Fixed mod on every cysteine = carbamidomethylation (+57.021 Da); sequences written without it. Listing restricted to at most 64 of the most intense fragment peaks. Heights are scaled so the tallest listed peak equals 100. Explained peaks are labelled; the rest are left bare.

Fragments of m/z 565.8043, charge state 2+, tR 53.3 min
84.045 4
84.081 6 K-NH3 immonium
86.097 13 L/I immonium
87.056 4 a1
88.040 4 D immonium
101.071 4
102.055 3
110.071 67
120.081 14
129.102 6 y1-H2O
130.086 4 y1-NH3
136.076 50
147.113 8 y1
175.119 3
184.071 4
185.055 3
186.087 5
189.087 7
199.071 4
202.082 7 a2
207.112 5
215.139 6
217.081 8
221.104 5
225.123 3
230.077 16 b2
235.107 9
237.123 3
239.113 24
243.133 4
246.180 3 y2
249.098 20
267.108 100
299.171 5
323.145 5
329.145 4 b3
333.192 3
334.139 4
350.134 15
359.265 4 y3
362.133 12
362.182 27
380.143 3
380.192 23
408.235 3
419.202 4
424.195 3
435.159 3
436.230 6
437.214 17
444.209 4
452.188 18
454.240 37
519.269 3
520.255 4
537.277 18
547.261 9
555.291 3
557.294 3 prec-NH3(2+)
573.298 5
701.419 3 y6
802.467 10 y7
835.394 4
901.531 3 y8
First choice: NDVTDNILVK, probable
Chemical formula: C48H83N13O18 | Calculated mass: 1129.5979 Da | Mass error: -3.4 ppm | Explained intensity: 14% | Bond coverage: 6 of 9 | Protein: Peptidyl-prolyl cis-trans isomerase (PBR_1214, D8DZA2) | Location: 75-84

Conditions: Biological source: Segatella baroniae B14. Sample conditions: strain: B14; material: cells; medium: M2-B. Proteins were subjected to digestion with trypsin. Spectra from Q Exactive HF, fragmentation method HCD.